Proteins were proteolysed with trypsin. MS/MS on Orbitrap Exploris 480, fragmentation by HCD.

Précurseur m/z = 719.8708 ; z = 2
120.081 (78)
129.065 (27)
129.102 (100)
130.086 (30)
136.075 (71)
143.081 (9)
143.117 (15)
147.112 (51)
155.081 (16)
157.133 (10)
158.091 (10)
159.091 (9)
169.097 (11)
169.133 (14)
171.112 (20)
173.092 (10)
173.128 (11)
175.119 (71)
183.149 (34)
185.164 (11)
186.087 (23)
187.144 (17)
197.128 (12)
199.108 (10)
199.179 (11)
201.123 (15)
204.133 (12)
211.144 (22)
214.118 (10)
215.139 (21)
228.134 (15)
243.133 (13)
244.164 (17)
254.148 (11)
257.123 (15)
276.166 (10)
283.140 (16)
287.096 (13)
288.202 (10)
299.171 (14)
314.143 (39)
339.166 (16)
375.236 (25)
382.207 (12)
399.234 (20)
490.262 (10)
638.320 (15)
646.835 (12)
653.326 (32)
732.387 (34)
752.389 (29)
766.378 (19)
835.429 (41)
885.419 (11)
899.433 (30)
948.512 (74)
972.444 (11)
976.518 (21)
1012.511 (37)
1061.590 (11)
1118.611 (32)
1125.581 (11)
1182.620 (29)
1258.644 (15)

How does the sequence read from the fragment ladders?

Converting the precursor at m/z 719.8708 (2+) to neutral mass gives 1437.727 Da.

Reading the y ions from the C-terminus, with water plus a proton (19.018) as the start:
y1 175.119: +156.101 = R
y2 276.166: +101.047 = T
y3 375.236: +99.070 = V
y4 490.262: +115.026 = D
y5 653.326: +163.064 = Y
y6 752.389: +99.063 = V
y7 899.433: +147.044 = M(+15.99)
y8 1012.511: +113.078 = L/I
y9 1125.581: +113.070 = L/I
y10 1182.620: +57.039 = G
Gap between the last y ion and the whole peptide (MH+): 256.11 = a mass that would fit Q + Q

Take a proton (1.007) as the start and read the b series from the N-terminus:
b(n) 129.065: +128.058 = a gap that may be Q, or A + G (this step gives no order)
b(n) 257.123: +128.058 = Q
b(n) 314.143: +57.020 = G

These singly charged ions give only part of the sequence: [gap 128.058]QGLLM[Oxidation]VYDVTR. Read L as L or I.

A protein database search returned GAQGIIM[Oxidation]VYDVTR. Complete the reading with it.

GA weighs 128.059, for the gap of 128.058.
The whole peptide comes to 1437.729 Da, against 1437.727 measured.

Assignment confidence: firm, 99%
Fragment assignments: y8-CH4SO+ = 948.512 | imm(Y) = 136.075 | y1+ = 175.119 | y7-CH4SO+ = 835.429 | b4+ = 314.143 | y8+ = 1012.511 | y5+ = 653.326 | y7+ = 899.433 | y6+ = 752.389 | y10+ = 1182.620 | b2+ = 129.065 | y3+ = 375.236 | b3+ = 257.123 | internal QGI = 299.171 | y11-H2O++ = 646.835 | y9+ = 1125.581 | y9-CH4SO+ = 1061.590 | y4+ = 490.262 | y2+ = 276.166 | y1-NH3+ = 158.091